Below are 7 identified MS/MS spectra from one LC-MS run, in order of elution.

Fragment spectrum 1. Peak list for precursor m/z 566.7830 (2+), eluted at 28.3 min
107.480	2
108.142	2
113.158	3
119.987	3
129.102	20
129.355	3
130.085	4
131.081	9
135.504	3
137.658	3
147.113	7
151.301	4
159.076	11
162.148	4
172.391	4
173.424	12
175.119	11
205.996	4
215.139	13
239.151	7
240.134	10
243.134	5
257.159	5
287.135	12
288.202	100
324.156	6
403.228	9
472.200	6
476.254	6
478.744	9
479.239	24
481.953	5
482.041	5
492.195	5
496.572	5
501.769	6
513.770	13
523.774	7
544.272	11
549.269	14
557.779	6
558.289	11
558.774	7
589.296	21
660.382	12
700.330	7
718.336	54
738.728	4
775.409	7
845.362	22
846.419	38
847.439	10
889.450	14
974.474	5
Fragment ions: 175.119 [y1 +R], 288.202 [y2 +L], 403.228 [y3 +D], 589.296 [y5 +AD], 718.336 [y6 +E], 159.076 [b2 +SA], 287.135 [b3 +Q], 544.272 [b5 +KE], 845.362 [b8 +ADD], 700.330 [y6-H2O], 478.744 [y8-H2O++], 479.239 [y8-NH3++], 131.081 [a2], 557.779 [precursor-H2O++], 257.159 [int(QK)]
Assignment: SAQKEADDLR (99%)
Chemical formula: C45H77N15O19
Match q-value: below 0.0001
Observed mass: 1131.551 Da
Residues whose order the peaks leave open: S1-A2, A6-D7

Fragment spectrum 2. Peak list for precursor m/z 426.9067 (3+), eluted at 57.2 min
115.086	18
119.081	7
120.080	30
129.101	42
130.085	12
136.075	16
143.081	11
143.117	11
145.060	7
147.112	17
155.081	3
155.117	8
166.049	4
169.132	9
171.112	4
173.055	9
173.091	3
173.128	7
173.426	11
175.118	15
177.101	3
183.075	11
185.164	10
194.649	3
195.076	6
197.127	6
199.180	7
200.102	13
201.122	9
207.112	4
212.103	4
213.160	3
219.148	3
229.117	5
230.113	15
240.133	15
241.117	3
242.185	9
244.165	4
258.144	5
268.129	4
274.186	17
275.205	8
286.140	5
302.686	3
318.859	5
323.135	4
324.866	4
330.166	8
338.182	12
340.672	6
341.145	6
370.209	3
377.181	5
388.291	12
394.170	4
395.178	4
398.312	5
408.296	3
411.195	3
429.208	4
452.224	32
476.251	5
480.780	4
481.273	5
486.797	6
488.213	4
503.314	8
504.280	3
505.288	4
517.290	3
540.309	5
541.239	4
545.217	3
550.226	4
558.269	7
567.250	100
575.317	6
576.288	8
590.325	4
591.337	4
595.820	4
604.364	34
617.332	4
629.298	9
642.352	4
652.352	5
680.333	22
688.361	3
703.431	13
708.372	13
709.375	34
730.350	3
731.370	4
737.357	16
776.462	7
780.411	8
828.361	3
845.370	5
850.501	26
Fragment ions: 147.112 [y1 +K], 275.205 [y2 +K], 388.291 [y3 +L], 194.649 [y3++], 503.314 [y4 +D], 604.364 [y5 +T], 302.686 [y5++], 703.431 [y6 +V], 850.501 [y7 +F], 540.309 [y9++ +TQ], 200.102 [b2 +AQ], 429.208 [b4 +TQ], 129.101 [y1-H2O], 130.085 [y1-NH3], 480.780 [y8-H2O++], 481.273 [y8-NH3++], 595.820 [y10-NH3++], 183.075 [b2-NH3], 411.195 [b4-H2O], 558.269 [b5-H2O], 330.166 [int(TDL)], 377.181 [int(TQF)], 476.251 [int(TQFV)], 120.080 [immonium F]
Assignment: AQTQFVTDLKK (99%)
Chemical formula: C57H95N15O18
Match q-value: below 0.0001
Observed mass: 1277.698 Da
Residues whose order the peaks leave open: A1-Q2, T3-Q4

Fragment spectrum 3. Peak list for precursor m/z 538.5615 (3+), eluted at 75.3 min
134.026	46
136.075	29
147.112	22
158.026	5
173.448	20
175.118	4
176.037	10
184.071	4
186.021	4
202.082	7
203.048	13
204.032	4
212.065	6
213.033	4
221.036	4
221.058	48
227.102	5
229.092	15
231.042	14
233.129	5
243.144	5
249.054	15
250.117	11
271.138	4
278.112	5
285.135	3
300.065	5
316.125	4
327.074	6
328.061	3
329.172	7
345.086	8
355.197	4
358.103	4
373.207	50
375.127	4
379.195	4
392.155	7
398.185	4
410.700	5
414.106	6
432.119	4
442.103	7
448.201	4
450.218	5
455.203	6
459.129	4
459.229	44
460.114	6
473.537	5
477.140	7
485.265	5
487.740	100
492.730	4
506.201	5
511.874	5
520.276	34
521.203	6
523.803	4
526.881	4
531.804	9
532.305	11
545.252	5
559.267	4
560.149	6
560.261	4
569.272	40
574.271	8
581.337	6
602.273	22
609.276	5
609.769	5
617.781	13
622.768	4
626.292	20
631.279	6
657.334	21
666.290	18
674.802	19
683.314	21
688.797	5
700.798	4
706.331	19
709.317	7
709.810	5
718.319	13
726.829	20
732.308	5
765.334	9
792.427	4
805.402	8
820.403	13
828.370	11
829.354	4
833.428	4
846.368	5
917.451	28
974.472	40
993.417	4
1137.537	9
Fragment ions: 147.112 [y1 +K], 373.207 [y3 +PE], 520.276 [y4 +F], 657.334 [y5 +H], 329.172 [y5++], 820.403 [y6 +Y], 410.700 [y6++], 917.451 [y7 +P], 459.229 [y7++], 974.472 [y8 +G], 487.740 [y8++], 1137.537 [y9 +Y], 569.272 [y9++], 626.292 [y10++ +N], 683.314 [y11++ +N], 726.829 [y12++ +S], 249.054 [b2 +C[+58.0055]S], 477.140 [b4 +NN], 355.197 [y3-H2O], 560.261 [y9-H2O++], 617.781 [y10-NH3++], 674.802 [y11-NH3++], 718.319 [y12-NH3++], 231.042 [b2-H2O], 345.086 [b3-H2O], 459.129 [b4-H2O], 460.114 [b4-NH3], 134.026 [a1], 221.058 [a2], 184.071 [int(SN-H2O)], 202.082 [int(SN)], 227.102 [int(PE)], 229.092 [int(NN)], 250.117 [int(NY-CO)], 278.112 [int(NY)], 285.135 [int(HF)], 316.125 [int(SNN)], 392.155 [int(NNY)], 448.201 [int(YHF)], 455.203 [int(GPYH)], 545.252 [int(PYHF)], 136.075 [immonium Y]
Assignment: C[+58.0055]SNNYGPYHFPEK (90%)
Observed mass: 1612.663 Da

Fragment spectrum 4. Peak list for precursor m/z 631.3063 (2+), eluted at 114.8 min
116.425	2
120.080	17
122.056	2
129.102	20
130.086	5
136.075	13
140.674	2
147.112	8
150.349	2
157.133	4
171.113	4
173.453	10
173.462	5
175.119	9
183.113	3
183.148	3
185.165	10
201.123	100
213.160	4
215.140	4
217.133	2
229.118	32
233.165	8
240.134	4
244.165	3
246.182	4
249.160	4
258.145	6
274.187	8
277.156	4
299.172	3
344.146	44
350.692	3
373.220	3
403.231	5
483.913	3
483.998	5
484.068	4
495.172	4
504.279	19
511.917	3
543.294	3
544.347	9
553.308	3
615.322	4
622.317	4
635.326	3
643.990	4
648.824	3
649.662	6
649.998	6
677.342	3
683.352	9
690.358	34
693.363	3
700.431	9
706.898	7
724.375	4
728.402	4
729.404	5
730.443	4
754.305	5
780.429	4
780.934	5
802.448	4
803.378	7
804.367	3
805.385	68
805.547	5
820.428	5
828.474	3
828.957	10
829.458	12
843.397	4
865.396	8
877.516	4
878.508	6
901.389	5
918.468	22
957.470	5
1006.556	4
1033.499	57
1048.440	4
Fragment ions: 175.119 [y1 +R], 274.187 [y2 +V], 403.231 [y3 +E], 504.279 [y4 +T], 690.358 [y5 +W], 805.385 [y6 +D], 918.468 [y7 +I], 1033.499 [y8 +D], 229.118 [b2 +DI], 344.146 [b3 +D], 201.123 [a2]
Assignment: DIDIDWTEVR (99%)
Chemical formula: C55H84N14O20
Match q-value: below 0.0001
Observed mass: 1260.598 Da
Residues whose order the peaks leave open: D1-I2

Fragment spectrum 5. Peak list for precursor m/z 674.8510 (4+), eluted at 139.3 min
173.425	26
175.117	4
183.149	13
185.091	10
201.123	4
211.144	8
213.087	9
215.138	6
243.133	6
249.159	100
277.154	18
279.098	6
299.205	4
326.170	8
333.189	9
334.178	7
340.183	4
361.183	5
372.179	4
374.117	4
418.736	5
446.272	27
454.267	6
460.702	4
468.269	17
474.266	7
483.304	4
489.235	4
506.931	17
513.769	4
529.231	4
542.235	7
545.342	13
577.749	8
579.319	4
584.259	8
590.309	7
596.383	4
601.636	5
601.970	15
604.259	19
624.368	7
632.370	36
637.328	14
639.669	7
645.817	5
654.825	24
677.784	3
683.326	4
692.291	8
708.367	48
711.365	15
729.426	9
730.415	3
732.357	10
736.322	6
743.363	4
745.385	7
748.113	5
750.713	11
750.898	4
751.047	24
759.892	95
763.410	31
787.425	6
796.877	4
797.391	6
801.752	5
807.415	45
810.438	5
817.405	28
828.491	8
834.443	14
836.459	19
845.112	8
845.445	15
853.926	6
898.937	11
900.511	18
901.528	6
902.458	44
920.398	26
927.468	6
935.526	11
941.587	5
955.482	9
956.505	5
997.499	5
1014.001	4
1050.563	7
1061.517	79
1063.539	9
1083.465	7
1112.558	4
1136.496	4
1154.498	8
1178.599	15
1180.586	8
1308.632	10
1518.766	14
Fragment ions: 361.183 [y3 +RGE], 474.266 [y4 +L], 637.328 [y5 +Y], 708.367 [y6 +A], 836.459 [y7 +K], 418.736 [y7++], 935.526 [y8 +V], 468.269 [y8++], 1050.563 [y9 +D], 590.309 [y10++ +E], 1308.632 [y11 +E], 654.825 [y11++], 711.365 [y12++ +I], 1518.766 [y13 +P], 759.892 [y13++], 506.931 [y13+++], 817.405 [y14++ +D], 898.937 [y15++ +Y], 955.482 [y16++ +L], 1061.517 [y18++ +PD], 750.713 [y19+++ +K], 807.415 [y21+++ +GI], 845.112 [y22+++ +I], 277.154 [b2 +YI], 334.178 [b3 +G], 787.425 [b7], 900.511 [b8 +L], 1178.599 [b10 +YD], 645.817 [y11-H2O++], 249.159 [a2], 183.149 [int(PI-CO)], 185.091 [int(PD-CO)], 211.144 [int(PI)], 213.087 [int(PD)], 215.138 [int(IE-CO)], 243.133 [int(IE)], 279.098 [int(YD)], 299.205 [int(GIK)], 326.170 [int(PDL)], 340.183 [int(PIE)], 372.179 [int(IEE)], 374.117 [int(EED)], 454.267 [int(IKPD)], 489.235 [int(PDLY)], 584.259 [int(PIEED)], 604.259 [int(PDLYD)], 683.326 [int(PIEEDV)], 751.047 [y19+++ 13C], 845.445 [y22+++ 13C]
Assignment: YIGIKPDLYDPIEEDVKAYLRGE (99%)
Chemical formula: C124H190N28O39
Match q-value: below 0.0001
Observed mass: 2695.375 Da
Residues whose order the peaks leave open: P6-D7, R21-E23

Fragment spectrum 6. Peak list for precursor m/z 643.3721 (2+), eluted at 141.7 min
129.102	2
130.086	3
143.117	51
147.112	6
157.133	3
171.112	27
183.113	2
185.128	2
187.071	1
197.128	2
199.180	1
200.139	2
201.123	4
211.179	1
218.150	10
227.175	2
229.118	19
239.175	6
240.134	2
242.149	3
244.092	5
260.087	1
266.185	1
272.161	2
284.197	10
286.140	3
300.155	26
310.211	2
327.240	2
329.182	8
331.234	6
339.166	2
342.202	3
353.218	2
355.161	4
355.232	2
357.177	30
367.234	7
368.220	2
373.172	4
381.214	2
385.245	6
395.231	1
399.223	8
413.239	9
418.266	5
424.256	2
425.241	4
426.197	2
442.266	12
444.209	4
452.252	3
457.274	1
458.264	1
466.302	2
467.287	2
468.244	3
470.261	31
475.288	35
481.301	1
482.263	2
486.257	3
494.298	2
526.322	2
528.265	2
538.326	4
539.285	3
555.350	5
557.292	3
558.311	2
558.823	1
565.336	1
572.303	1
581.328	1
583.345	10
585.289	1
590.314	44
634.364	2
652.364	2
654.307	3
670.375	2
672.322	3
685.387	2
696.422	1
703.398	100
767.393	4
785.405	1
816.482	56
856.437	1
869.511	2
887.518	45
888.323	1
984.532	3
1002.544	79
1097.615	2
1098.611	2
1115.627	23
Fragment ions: 147.112 [y1 +K], 218.150 [y2 +A], 331.234 [y3 +I], 418.266 [y4 +S], 475.288 [y5 +G], 590.314 [y6 +D], 703.398 [y7 +L], 816.482 [y8 +I], 887.518 [y9 +A], 1002.544 [y10 +D], 1115.627 [y11 +I], 171.112 [b2 +GI], 284.197 [b3 +I], 399.223 [b4 +D], 470.261 [b5 +A], 583.345 [b6 +I], 696.422 [b7 +L], 129.102 [y1-H2O], 130.086 [y1-NH3], 200.139 [y2-H2O], 201.123 [y2-NH3], 457.274 [y5-H2O], 458.264 [y5-NH3], 572.303 [y6-H2O], 685.387 [y7-H2O], 869.511 [y9-H2O], 984.532 [y10-H2O], 1097.615 [y11-H2O], 1098.611 [y11-NH3], 266.185 [b3-H2O], 381.214 [b4-H2O], 452.252 [b5-H2O], 565.336 [b6-H2O], 143.117 [a2], 442.266 [a5], 555.350 [a6], 634.364 [precursor-H2O++], 157.133 [int(AI-CO)], 185.128 [int(AI)], 187.071 [int(DA)], 199.180 [int(II-CO)], 227.175 [int(II)], 229.118 [int(ID)], 260.087 [int(DGS)], 272.161 [int(SIA)], 286.140 [int(LDG)], 300.155 [int(IDA)], 329.182 [int(GSIA)], 342.202 [int(IID)], 373.172 [int(LDGS)], 413.239 [int(IIDA)]
Assignment: GIIDAILDGSIAK (99%)
Chemical formula: C57H100N14O19
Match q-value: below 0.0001
Observed mass: 1284.730 Da
Residues whose order the peaks leave open: G1-I2

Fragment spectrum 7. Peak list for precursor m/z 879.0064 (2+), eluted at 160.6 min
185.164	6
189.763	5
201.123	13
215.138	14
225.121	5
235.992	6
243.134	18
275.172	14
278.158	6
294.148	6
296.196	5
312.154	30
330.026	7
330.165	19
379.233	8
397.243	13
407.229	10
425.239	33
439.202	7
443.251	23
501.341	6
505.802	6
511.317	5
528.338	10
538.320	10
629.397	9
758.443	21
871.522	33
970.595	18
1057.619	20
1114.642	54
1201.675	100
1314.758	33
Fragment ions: 275.172 [y3 +GAK], 501.341 [y5 +LL], 629.397 [y6 +Q], 758.443 [y7 +E], 871.522 [y8 +I], 970.595 [y9 +V], 1057.619 [y10 +S], 1114.642 [y11 +G], 1201.675 [y12 +S], 1314.758 [y13 +L], 243.134 [b2 +EL], 330.165 [b3 +S], 443.251 [b4 +L], 201.123 [y2-NH3], 225.121 [b2-H2O], 312.154 [b3-H2O], 425.239 [b4-H2O], 538.320 [b5-H2O], 215.138 [a2]
Assignment: ELSLLSGSVIEQLLGAK (99%)
Chemical formula: C78H137N19O26
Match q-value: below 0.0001
Observed mass: 1755.998 Da
Residues whose order the peaks leave open: E1-L2, G15-K17

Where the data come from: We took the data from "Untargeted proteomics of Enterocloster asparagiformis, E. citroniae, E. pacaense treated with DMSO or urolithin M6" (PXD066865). Sample conditions: material: cell lysate; treatment: vehicle (DMSO); time: 4 h. Proteolytic enzyme: trypsin. For these measurements the instrument was Orbitrap Fusion.